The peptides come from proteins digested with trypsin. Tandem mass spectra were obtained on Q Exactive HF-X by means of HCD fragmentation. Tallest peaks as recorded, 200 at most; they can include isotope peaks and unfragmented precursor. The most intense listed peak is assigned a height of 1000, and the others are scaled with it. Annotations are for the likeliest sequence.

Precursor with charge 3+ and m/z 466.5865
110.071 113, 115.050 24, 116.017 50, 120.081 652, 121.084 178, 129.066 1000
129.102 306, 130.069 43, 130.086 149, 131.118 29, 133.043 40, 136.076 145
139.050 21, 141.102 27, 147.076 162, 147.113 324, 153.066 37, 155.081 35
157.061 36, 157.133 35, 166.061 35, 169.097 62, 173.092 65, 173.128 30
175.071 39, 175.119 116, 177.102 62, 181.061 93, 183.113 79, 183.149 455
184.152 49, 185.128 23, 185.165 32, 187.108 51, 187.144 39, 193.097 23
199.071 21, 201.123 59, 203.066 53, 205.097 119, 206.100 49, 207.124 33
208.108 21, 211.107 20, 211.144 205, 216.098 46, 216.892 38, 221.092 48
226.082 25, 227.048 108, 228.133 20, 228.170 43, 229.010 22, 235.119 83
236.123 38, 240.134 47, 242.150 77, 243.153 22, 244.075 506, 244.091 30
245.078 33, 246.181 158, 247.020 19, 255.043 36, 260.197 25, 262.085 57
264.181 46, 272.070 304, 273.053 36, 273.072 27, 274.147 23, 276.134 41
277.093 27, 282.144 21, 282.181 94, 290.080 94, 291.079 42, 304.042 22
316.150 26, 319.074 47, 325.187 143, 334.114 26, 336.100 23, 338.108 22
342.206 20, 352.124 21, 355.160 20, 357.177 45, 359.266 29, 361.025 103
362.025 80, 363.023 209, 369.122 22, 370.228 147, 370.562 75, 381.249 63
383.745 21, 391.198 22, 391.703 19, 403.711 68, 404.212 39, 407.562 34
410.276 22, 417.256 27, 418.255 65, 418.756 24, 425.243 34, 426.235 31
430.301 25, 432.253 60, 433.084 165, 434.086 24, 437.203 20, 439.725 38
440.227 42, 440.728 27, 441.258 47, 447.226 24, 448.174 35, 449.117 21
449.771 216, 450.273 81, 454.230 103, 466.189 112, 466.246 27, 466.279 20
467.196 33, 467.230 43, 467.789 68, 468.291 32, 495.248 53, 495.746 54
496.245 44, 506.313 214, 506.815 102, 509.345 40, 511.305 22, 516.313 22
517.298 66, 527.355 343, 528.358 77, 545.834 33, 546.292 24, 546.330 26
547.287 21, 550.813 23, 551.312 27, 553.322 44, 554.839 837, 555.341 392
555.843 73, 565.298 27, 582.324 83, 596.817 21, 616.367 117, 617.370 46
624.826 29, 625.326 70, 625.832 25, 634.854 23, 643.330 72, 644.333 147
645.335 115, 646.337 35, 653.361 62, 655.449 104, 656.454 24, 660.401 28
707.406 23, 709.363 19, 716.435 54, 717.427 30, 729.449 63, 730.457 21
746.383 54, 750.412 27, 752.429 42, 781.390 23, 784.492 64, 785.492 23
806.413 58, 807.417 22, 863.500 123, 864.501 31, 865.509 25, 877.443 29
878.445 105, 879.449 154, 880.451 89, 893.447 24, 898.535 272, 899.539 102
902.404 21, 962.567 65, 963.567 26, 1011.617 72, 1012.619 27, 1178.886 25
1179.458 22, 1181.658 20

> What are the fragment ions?
147.113  y1 +K
246.181  y2 +V
359.266  y3 +I
430.301  y4 +A
527.355  y5 +P
264.181  y5(2+)
655.449  y6 +K
784.492  y7 +E
898.535  y8 +N
449.771  y8(2+)
1011.617  y9 +L
506.313  y9(2+)
554.839  y10(2+) +P
370.228  y10(3+)
634.854  y11(2+) +C[+57.0215]
290.080  b2 +EC[+57.0215]
129.102  y1-H2O
130.086  y1-NH3
228.170  y2-H2O
383.745  y7-H2O(2+)
441.258  y8-NH3(2+)
545.834  y10-H2O(2+)
272.070  b2-H2O
369.122  b3-H2O
262.085  a2
282.181  int PAI
325.187  int PLN
357.177  int LNE
381.249  int PAIV
410.276  int KPAI
426.235  int EKPA
454.230  int PLNE
582.324  int PLNEK
133.043  immonium C(cam)
273.072  b2-H2O+i
370.562  y10(3+)+i
450.273  y8(2+)+i
506.815  y9(2+)+i
528.358  y5+i
555.341  y10(2+)+i
555.843  y10(2+)+2i
656.454  y6+i
785.492  y7+i
899.539  y8+i
1012.619  y9+i

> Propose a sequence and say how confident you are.
EC[+57.0215]PLNEKPAIVK (99%)